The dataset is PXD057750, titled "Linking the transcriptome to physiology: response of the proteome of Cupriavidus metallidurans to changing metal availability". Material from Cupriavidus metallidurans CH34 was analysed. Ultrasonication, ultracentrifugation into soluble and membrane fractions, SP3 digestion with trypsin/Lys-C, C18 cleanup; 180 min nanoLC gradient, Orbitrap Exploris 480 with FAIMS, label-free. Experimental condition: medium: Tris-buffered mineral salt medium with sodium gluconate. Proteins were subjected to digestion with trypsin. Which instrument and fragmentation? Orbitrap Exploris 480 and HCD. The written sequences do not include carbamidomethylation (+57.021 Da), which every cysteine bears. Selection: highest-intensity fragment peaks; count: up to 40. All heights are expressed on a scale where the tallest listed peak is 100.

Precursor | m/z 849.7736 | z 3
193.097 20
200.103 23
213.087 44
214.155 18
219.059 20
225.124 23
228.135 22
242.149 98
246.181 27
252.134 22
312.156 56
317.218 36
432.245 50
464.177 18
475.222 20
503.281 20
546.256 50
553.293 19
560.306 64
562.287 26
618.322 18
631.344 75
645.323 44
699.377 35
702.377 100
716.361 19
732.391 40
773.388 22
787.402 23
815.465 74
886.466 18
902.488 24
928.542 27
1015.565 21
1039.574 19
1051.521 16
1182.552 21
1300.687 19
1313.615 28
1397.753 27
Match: LQPDVYAVQGYDAAQLLAAGAN(deam)AVK (0.99)
Chemical formula: C114H179N29O37; Precursor mass error: -1.1 ppm; Cleavages seen: 14 of 24; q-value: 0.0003; Protein: Extracellular ligand-binding receptor (Rmet_1226, Q1LP14); Position in protein: 307-331; Taxon: Cupriavidus metallidurans; Stretches of unproven order: L1-Q2, P3-V5, Q9-Q15, V24-K25
Peak assignments: 702.377 y8; 242.149 b2; 631.344 y7; 815.465 y9; 560.306 y6; 312.156 internal-PDV; 546.256 internal-PDVYA; 432.245 y4; 213.087 internal-PD; 645.323 internal-PDVYAV; 317.218 y3; 928.542 y10; 246.181 y2; 787.402 b7; 225.124 b2-NH3; 200.103 internal-AQ; 228.135 internal-VQ; 503.281 y5; 475.222 internal-PDVY; 1039.574 y11-NH3; 716.361 b6; 553.293 b5; 464.177 internal-QGYD; 214.155 a2; 886.466 b8